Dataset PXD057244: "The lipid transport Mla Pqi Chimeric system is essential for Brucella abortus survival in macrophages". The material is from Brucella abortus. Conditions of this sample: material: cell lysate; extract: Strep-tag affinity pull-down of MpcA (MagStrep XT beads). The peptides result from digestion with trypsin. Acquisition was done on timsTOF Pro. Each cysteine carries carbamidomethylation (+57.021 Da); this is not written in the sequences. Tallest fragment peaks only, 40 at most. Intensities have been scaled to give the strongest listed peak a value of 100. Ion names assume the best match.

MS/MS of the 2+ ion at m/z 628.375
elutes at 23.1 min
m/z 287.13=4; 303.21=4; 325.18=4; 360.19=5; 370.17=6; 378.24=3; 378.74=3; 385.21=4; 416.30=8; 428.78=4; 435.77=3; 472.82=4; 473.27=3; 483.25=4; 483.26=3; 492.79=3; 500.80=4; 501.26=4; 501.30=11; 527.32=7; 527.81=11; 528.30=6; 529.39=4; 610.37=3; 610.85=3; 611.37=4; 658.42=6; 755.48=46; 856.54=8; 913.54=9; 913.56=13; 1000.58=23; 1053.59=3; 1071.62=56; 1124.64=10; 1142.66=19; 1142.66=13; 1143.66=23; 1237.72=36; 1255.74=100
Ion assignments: {"y2": 303.21, "y3": 416.30, "y4": 529.39, "y5": 658.42, "y6": 755.48, "y6 2+": 378.24, "y7": 856.54, "y8": 913.54, "y9": 1000.58, "y9 2+": 500.80, "y10": 1071.62, "y11": 1142.66, "b6": 501.26, "y10-H2O": 1053.59, "y11-H2O": 1124.64, "b4-H2O": 325.18, "b6-H2O": 483.26, "a6": 473.27, "parent": 1255.74, "AASG internal": 287.13, "y11 13C": 1143.66}
Best candidate: IAASGTPELLKR - firm
Chemical formula: C55H98N16O17
Calculated monoisotopic mass: 1254.7296 Da
Intensity explained: 70%
Backbone bonds with an ion: 10 of 11
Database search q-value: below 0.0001
Protein: 5-hydroxyisourate hydrolase (BruAb1_0530, Q57EL5)
Residues: 27-38
Taxon: Brucella abortus
Order not fixed by the main ion series: K11-R12